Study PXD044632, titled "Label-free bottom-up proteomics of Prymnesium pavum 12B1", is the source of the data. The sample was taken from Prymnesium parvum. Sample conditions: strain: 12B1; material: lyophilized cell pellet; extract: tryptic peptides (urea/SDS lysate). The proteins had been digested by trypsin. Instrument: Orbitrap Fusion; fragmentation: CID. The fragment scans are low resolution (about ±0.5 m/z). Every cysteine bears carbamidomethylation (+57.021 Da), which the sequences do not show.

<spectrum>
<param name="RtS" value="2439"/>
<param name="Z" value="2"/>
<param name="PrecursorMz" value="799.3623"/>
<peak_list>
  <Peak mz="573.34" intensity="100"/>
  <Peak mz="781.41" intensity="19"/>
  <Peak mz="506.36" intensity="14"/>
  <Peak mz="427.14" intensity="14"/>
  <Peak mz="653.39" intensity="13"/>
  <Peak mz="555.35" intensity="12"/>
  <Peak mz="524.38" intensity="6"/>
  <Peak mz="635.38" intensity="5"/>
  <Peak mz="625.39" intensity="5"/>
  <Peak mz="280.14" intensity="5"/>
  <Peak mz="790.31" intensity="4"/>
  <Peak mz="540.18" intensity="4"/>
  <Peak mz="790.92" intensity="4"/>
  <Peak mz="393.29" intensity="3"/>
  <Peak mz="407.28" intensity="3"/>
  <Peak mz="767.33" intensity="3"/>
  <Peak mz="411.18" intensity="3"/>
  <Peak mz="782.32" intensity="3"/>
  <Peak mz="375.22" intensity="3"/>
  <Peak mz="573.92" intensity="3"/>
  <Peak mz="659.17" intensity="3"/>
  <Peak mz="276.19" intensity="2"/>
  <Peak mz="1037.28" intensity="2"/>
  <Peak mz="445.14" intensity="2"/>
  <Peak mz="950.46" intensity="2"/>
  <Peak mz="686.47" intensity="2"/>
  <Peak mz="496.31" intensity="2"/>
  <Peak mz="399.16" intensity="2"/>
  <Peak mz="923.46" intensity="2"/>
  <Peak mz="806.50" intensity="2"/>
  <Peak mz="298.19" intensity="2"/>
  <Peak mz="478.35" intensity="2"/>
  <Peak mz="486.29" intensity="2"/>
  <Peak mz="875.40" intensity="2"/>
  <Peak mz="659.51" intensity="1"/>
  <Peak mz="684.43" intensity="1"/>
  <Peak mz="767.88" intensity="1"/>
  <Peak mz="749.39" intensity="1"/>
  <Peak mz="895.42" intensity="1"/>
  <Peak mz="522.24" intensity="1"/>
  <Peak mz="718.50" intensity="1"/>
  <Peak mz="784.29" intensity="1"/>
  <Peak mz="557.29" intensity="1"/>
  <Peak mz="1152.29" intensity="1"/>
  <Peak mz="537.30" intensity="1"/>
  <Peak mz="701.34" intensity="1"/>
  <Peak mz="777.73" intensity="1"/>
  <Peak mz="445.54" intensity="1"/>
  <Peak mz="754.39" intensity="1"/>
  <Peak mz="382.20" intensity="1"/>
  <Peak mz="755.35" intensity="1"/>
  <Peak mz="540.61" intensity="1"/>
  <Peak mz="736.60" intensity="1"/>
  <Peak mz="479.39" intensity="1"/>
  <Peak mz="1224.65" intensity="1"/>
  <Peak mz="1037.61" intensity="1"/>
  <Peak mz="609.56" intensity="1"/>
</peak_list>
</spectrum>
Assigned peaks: 659.17 y7, 950.46 y10, 1037.28 y11, 790.31 prec-H2O^2
Proposed sequence: TPSGM[+15.9949]ASGSFGPTTAGR (90%)
Molecular formula: C65H104N20O25S | Theoretical neutral mass: 1596.7202 Da | Precursor error: -6.4 ppm | Intensity explained: 4% | Bond coverage: 3 of 16 | Protein match: fumarate hydratase (AB1Y20_002565, A0AB34J9P3) | Location: 449-465 | Measured neutral mass: 1596.710 Da